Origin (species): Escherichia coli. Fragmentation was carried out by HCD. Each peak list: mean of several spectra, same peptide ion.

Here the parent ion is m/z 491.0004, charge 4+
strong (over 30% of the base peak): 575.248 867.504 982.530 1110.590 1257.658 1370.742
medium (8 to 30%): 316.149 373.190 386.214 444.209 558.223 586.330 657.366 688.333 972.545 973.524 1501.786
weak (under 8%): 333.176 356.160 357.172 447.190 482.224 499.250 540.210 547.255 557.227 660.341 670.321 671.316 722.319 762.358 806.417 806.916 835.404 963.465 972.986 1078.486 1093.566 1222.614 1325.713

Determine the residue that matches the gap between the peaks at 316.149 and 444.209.
Between the peaks lies a gap of 128.060, matching glutamine (Q), for which the residue mass is 128.059.

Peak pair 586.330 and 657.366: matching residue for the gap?
Gap of 71.036 observed, consistent with residue mass 71.037 for alanine (A).

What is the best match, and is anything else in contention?
SDIQMIFQDP[Oxidation]LASLNPR, probability 0.99

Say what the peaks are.
* 386.21 = y3 +NPR
* 586.33 = y5 +SL
* 657.37 = y6 +A
* 316.15 = b3 +SDI
* 444.21 = b4 +Q
* 575.25 = b5 +M
* 688.33 = b6 +I
* 835.40 = b7 +F
* 963.47 = b8 +Q
* 1078.49 = b9 +D
* 558.22 = b5-NH3
* 670.32 = b6-H2O
* 547.26 = a5
* 660.34 = a6
* 357.17 = DIQ internal
* 373.19 = IQM internal
* 671.32 = b6-H2O+i

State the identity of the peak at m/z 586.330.
The peak at m/z 586.330 comes from y5, that is, the last 5 residues (SLNPR), charge 1+.